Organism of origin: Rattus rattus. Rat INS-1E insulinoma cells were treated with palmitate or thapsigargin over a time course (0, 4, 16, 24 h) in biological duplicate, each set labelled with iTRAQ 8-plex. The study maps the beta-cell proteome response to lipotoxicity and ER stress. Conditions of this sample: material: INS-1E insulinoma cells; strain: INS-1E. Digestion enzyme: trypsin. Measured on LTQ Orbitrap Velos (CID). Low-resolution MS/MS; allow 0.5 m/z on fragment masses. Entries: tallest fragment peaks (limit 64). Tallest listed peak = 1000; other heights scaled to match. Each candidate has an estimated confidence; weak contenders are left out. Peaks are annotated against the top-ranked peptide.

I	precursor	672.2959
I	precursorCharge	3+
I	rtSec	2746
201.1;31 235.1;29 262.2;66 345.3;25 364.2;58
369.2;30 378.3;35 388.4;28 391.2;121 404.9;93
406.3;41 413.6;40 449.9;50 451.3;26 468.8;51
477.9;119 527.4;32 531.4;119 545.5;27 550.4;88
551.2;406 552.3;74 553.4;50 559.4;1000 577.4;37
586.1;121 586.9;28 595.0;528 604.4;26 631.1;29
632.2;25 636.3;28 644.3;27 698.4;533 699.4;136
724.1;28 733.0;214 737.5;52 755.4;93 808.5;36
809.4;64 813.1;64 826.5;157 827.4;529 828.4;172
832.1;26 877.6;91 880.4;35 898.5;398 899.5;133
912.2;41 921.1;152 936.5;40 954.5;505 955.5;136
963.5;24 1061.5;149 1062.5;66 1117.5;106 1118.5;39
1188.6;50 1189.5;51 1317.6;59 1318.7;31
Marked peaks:
* 262.2 = y2 +SR
* 391.2 = y3 +E
* 551.2 = y4 +C[+57.0215]
* 698.4 = y5 +F
* 827.4 = y6 +E
* 898.5 = y7 +A
* 449.9 = y7++
* 1061.5 = y8 +Y
* 531.4 = y8++
* 1189.5 = y9 +Q
* 406.3 = b1 +[+304.2054]-T
* 755.4 = b4 +M[+15.9949]DS
* 826.5 = b5 +A
* 954.5 = b6 +Q
* 477.9 = b6++
* 1117.5 = b7 +Y
* 559.4 = b7++
* 1188.6 = b8 +A
* 595.0 = b8++
* 1317.6 = b9 +E
* 733.0 = b10++ +F
* 813.1 = b11++ +C[+57.0215]
* 877.6 = b12++ +E
* 921.1 = b13++ +S
* 880.4 = y7-H2O
* 737.5 = b4-H2O
* 808.5 = b5-H2O
* 936.5 = b6-H2O
* 550.4 = b7-H2O++
* 586.1 = b8-H2O++
* 378.3 = a1
* 552.3 = y4 iso1
* 699.4 = y5 iso1
* 828.4 = y6 iso1
* 899.5 = y7 iso1
* 955.5 = b6 iso1
* 1062.5 = y8 iso1
* 1118.5 = b7 iso1
* 1318.7 = b9 iso1
Candidate: [+304.2054]-TM[+15.9949]DSAQYAEFC[+57.0215]ESR (prob. 99%)
Monoisotopic mass: 2013.8715 Da
Mass error: -2.8 ppm
Intensity explained: 88%
Bonds covered: 11 of 13
Residues the ladder does not order: M2-S4